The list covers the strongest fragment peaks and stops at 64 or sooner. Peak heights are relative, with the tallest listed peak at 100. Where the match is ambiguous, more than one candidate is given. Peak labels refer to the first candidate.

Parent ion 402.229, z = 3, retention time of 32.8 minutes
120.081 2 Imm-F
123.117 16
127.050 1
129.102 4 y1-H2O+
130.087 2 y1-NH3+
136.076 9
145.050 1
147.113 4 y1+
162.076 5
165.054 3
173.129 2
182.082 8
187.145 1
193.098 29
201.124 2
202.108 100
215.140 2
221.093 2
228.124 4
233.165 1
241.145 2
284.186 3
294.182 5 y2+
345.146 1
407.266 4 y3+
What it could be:
* GNKPSNSIIFK, 75%
Measured neutral mass: 1203.665 Da

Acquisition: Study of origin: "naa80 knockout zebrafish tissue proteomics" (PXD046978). Organism: Danio rerio. The proteins were cleaved with trypsin. Mass spectrometer: Orbitrap Exploris 480. Fragmentation method: HCD.